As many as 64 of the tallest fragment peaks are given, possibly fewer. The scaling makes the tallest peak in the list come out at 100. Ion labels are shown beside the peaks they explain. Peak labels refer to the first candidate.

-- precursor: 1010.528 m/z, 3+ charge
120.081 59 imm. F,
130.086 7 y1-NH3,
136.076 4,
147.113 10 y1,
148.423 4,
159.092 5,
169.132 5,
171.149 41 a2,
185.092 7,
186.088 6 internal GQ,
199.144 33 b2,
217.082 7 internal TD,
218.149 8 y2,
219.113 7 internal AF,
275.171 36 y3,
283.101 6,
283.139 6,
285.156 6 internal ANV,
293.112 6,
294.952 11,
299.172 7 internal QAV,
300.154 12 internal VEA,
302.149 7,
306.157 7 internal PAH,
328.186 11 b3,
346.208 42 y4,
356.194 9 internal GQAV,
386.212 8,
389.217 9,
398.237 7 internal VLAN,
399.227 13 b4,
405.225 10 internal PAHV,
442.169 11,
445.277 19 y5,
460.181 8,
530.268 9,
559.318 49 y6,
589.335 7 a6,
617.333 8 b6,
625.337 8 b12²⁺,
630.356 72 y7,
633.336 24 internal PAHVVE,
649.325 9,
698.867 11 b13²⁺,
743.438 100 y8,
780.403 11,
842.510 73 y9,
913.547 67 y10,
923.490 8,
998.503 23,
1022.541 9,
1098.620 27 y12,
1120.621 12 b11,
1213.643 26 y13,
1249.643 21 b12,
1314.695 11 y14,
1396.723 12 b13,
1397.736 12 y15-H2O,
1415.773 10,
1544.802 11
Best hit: VVEAFAPAHVVEFFATTDGQAVLANVAGAK
Assignment confidence: confident
Elemental formula: C139H213N35O41
Calculated mass: 3028.5658 Da
Explained intensity: 83%
Bonds covered: 20 of 29
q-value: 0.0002

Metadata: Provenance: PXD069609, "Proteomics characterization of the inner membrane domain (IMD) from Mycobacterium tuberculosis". Species: Mycobacterium tuberculosis TBR27. Recorded for this sample: material: inner membrane domain fraction; medium: Middlebrook 7H9 with OADC. For digestion, trypsin was used. Which instrument? Q Exactive.